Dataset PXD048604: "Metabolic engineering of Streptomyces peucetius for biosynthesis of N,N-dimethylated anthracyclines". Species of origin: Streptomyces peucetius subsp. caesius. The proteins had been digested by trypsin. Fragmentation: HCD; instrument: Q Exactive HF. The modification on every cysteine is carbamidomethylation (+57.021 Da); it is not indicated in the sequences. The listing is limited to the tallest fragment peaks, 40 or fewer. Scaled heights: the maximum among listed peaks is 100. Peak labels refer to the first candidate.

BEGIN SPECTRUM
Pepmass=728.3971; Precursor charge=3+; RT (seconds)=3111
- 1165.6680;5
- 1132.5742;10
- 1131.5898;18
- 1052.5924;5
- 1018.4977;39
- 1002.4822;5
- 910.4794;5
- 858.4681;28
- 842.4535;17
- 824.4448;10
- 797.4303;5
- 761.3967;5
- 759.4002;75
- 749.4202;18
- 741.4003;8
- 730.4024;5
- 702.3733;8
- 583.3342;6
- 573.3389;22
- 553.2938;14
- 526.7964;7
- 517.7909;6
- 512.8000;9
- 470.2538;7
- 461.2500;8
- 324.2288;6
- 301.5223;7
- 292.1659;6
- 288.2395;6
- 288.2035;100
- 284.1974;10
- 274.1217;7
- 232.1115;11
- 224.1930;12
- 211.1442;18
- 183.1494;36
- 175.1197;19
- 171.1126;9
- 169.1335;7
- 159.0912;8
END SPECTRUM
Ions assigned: y2 (288.2035), y7 (759.4002), y9 (1018.4977), int(PI-CO) (183.1494), y8 (858.4681), y5 (573.3389), y1 (175.1197), int(PI) (211.1442), y10 (1131.5898), b8 (842.4535), b5-H2O (553.2938), b8-H2O (824.4448), int(GL) (171.1126), y6 (702.3733), b9-H2O²⁺ (461.2500), b7 (741.4003), int(LC) (274.1217), b10²⁺ (526.7964), b9²⁺ (470.2538), b10-H2O²⁺ (517.7909), b11²⁺ (583.3342), int(PIL) (324.2288), int(YK) (292.1659), b10 (1052.5924), b11 (1165.6680)
Candidates:
1) AAYKHGLTPILCVGEGLDIR, 0.99
Theoretical neutral mass: 2182.1569 Da
Error: +5.8 ppm
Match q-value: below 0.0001